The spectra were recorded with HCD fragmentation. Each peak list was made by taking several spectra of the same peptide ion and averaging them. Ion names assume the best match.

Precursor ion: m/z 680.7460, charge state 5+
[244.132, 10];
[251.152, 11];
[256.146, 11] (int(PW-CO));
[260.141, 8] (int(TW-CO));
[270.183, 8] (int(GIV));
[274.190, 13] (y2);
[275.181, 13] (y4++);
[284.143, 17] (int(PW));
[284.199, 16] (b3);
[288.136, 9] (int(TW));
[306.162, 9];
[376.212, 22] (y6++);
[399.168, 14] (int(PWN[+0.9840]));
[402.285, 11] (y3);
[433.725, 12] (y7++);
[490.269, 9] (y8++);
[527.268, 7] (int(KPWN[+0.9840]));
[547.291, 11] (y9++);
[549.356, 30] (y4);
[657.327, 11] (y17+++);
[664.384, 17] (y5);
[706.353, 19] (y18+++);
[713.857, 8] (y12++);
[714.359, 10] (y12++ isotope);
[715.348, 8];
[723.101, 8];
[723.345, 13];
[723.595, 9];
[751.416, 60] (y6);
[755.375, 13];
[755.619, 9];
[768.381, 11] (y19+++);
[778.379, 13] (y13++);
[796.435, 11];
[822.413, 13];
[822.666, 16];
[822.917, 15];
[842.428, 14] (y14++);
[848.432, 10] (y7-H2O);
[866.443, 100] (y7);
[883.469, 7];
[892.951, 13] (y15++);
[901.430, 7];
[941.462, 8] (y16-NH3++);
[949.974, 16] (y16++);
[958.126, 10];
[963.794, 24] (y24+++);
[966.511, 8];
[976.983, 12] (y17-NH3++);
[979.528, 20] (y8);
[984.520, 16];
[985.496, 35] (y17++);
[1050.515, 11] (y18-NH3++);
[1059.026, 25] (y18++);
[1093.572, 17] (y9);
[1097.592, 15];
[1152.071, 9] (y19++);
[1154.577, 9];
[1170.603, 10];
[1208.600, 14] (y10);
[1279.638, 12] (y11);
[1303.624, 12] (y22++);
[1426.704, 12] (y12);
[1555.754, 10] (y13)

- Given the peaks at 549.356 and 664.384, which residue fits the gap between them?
  The spacing comes out at 115.028. That corresponds to aspartate (D), residue mass 115.027.

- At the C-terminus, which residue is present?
  R = arginine.

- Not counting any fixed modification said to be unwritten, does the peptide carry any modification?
  Yes, specifically deamidation on N8.

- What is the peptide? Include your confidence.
  1. LGIVKPWN[+0.9840]STWFANTKEFADNLDSDFKVR [confident]